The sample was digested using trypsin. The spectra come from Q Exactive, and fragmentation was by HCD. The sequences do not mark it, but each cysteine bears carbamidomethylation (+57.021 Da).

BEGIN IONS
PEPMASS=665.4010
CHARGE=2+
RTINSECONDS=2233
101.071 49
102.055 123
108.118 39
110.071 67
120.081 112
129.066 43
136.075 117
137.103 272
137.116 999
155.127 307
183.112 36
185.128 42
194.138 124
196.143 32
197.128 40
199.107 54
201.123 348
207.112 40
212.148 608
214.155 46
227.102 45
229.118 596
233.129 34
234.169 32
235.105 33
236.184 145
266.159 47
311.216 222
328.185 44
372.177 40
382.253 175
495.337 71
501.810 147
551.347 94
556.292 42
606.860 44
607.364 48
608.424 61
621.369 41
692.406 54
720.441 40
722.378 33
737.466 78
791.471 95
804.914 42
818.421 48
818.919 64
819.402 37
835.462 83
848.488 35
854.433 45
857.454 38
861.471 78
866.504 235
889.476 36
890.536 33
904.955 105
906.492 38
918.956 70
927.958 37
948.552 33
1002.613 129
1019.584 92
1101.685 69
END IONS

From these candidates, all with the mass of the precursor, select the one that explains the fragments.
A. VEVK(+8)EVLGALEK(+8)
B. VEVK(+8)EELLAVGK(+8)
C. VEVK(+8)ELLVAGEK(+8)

Answer: B

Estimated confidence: confident, 99%
Peak annotations: Imm-E at 102.055, y1-H2O at 137.116, y1 at 155.127, internal LA at 185.128, y2-H2O at 194.138, a2 at 201.123, y2 at 212.148, b2 at 229.118, internal VK(+8) at 236.184, internal K(+8)E at 266.159, y3 at 311.216, b3 at 328.185, internal EEL at 372.177, y4 at 382.253, y5 at 495.337, y9 2+ at 501.810, y10 2+ at 551.347, y11-H2O 2+ at 606.860, y11-H2O 2+ M+1 at 607.364, y6 at 608.424, y7-NH3 at 720.441, b6 at 722.378, y7 at 737.466, b7 at 835.462, y8-H2O at 848.488, y8 at 866.504, b8 at 948.552, y9 at 1002.613, b9 at 1019.584, y10 at 1101.685